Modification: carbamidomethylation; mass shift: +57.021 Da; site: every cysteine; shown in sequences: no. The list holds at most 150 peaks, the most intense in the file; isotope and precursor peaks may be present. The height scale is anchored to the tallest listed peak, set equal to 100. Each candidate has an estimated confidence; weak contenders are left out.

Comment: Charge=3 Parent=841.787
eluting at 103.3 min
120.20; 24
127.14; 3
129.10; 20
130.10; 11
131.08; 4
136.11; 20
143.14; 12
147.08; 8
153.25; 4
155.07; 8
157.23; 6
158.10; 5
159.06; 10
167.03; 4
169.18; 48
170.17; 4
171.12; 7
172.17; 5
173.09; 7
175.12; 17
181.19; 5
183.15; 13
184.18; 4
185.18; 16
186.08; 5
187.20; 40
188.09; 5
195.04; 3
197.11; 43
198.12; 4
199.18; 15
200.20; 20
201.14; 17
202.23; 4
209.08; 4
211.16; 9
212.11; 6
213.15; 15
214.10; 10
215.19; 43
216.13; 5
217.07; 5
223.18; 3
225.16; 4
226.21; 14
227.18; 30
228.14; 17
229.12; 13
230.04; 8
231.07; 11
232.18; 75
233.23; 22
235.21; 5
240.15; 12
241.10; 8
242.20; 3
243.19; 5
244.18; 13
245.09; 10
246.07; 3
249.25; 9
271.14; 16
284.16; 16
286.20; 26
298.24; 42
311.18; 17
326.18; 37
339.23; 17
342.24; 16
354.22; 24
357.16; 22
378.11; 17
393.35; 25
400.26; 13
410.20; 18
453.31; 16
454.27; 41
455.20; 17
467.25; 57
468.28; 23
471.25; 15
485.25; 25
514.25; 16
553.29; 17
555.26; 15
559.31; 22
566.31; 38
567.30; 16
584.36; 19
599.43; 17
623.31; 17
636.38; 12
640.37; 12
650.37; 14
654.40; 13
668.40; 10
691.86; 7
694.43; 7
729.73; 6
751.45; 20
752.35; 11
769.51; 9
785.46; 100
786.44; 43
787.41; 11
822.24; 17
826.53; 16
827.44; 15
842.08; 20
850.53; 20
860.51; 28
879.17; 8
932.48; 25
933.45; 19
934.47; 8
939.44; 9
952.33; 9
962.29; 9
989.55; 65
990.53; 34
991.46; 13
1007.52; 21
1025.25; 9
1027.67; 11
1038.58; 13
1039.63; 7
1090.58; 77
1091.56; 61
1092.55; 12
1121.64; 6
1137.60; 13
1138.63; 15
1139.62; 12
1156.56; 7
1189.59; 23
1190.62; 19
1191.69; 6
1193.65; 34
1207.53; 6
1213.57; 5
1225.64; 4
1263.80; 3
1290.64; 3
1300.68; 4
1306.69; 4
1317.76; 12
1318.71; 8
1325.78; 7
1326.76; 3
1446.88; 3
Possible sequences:
* TIAAAGVPVTPVEQVTGFPEVLDGR (prob. 0.99)
Monoisotopic mass: 2522.3381 Da; Intensity explained: 40%; Backbone bonds with an ion: 16 of 24; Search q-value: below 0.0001; Source protein: Bifunctional purine biosynthesis protein PurH (purH, I7GFE4); Precursor neutral mass: 2522.339 Da; Residues whose order the peaks leave open: T1-I2, A5-G6, P8-T10, P11-V12, P19-E20, V21-D23
Ions assigned: imm. F at 120.20, y1-H2O at 157.23, y1 at 175.12, a2 at 187.20, b2-H2O at 197.11, b2 at 215.19, y2 at 232.18, b3 at 286.20, b4-H2O at 339.23, b4 at 357.16, y7²⁺ at 393.35, a5 at 400.26, b6 at 485.25, y5 at 559.31, b7-H2O at 566.31, b7-H2O+i at 567.30, b7 at 584.36, y7 at 785.46, y7+i at 786.44, y15²⁺ at 822.24, y8 at 932.48, y8+i at 933.45, y9 at 989.55, y9+i at 990.53, y10 at 1090.58, y10+i at 1091.56, y11 at 1189.59, y11+i at 1190.62, y12-NH3 at 1300.68, y12 at 1317.76, y12+i at 1318.71, y13 at 1446.88

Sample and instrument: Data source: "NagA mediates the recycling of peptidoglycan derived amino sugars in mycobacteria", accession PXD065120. The sample originates from Mycolicibacterium smegmatis. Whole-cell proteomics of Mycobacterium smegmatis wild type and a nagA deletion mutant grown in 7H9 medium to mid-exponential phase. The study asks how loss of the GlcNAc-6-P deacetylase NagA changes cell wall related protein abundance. Experimental condition: material: whole cells; medium: Middlebrook 7H9; time: mid-exponential phase (OD600 0.8); genotype: wild type. Digested with trypsin. Acquisition was done on Orbitrap Fusion. The fragment scans are low resolution (about ±0.5 m/z).